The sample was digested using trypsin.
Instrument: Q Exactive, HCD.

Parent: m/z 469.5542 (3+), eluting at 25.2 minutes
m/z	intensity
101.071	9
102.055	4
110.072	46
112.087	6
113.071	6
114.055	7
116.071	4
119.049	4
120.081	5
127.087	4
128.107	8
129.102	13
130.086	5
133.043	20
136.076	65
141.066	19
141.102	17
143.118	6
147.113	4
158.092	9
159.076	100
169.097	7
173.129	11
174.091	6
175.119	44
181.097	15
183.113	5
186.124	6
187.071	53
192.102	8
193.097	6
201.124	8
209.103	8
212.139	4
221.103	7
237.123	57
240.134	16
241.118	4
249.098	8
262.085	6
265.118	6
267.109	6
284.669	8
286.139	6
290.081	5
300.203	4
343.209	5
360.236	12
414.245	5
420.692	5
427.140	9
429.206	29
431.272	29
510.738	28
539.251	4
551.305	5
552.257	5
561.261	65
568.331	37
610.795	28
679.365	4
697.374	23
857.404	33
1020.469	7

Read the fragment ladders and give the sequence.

Precursor (3+) at m/z 469.5542: neutral mass 1405.641 Da.

The y ions, taken from the C-terminus, build up from water plus a proton (19.018):
y1 175.119: +156.101 = R
y2 360.236: +185.117 = K(+57.02)
y3 431.272: +71.036 = A
y4 568.331: +137.059 = H
y5 697.374: +129.043 = E
y6 857.404: +160.030 = C(+57.02)
y7 1020.469: +163.065 = Y
Last y ion to MH+: 386.18 = an unassigned stretch

From the N-terminus, the b series, with one proton (1.007) as its origin:
b 187.071: +186.064 = a gap that may be W, or A + D, or E + G (this step gives no order)
b 286.139: +99.068 = V

From b 286.139, y 1020.469 and the neutral mass: 101.05 = T

Sequence with mass gaps: [gap 186.064]VTYC(cam)EHAK(cam)R.

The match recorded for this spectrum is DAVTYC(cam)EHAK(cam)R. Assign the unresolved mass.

- DA: calculated 186.064, observed 186.064
Its calculated mass is 1405.641 Da, and the precursor gives 1405.641.

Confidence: 0.90
Fragment ions:
| m/z | ion |
|---|---|
| 102.055 | immonium E |
| 110.072 | immonium H |
| 112.087 | immonium R-17 |
| 133.043 | immonium C(cam) |
| 136.076 | immonium Y |
| 158.092 | y1-17 |
| 159.076 | a2 |
| 173.129 | VT-28 internal |
| 175.119 | y1 |
| 183.113 | VT-18 internal |
| 187.071 | b2 |
| 201.124 | VT internal |
| 209.103 | HA internal |
| 237.123 | TY-28 internal |
| 249.098 | EH-18 internal |
| 262.085 | C(cam)E-28 internal |
| 265.118 | TY internal |
| 267.109 | EH internal |
| 284.669 | y4^2 |
| 286.139 | b3 |
| 290.081 | C(cam)E internal |
| 343.209 | y2-17 |
| 360.236 | y2 |
| 414.245 | y3-17 |
| 420.692 | y6-17^2 |
| 427.140 | C(cam)EH internal |
| 429.206 | y6^2 |
| 431.272 | y3 |
| 510.738 | y7^2 |
| 551.305 | y4-17 |
| 552.257 | y8-18^2 |
| 561.261 | y8^2 |
| 568.331 | y4 |
| 610.795 | y9^2 |
| 679.365 | y5-18 |
| 697.374 | y5 |
| 857.404 | y6 |
| 1020.469 | y7 |